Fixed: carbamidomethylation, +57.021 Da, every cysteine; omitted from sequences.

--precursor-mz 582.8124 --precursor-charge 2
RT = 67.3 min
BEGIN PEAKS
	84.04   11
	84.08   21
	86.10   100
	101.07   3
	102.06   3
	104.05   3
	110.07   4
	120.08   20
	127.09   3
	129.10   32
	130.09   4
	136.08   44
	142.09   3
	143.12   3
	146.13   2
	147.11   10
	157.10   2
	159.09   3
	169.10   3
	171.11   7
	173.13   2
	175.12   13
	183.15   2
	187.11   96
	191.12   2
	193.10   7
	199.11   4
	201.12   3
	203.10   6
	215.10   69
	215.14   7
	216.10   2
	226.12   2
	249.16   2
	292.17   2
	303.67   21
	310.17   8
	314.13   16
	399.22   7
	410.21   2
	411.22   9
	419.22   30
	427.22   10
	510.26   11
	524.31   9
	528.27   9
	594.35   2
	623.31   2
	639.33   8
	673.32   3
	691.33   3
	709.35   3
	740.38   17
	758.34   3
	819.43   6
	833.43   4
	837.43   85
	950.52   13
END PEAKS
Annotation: imm(L/I) = 86.10, a2 = 187.11, y7 = 837.43, b2 = 215.10, imm(Y) = 136.08, y1-H2O = 129.10, y7^2 = 419.22, imm(K-NH3) = 84.08, y6 = 740.38, int. PTD = 314.13, y8 = 950.52, y1 = 147.11, int. LPTD = 427.22, y4 = 524.31, int. PTDLT = 528.27, y3 = 411.22, y2 = 310.17, y5 = 639.33, int. LT = 215.14, int. PT-CO = 171.11, y7-H2O = 819.43, y1-NH3 = 130.09, int. PT = 199.11, int. PTDLTY = 691.33, y2-H2O = 292.17, y7-H2O^2 = 410.21
Best candidate: DVLPTDLTYK
Estimated confidence: confident
Chemical formula: C53H85N11O18
Precursor error: +2.4 ppm
Matched intensity: 79%
Cleavages seen: 8 of 9
Protein: Homoserine kinase (thrB, Q8DUG4)
Location: 170-179
Organism: Streptococcus mutans
Stretches of unproven order: D1-V2

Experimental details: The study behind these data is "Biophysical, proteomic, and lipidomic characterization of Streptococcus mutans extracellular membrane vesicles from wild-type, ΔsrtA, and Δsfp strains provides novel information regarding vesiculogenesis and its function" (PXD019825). Organism(s): Streptococcus mutans serotype C. Enzymatic digestion was performed using trypsin. Acquired on Q Exactive HF.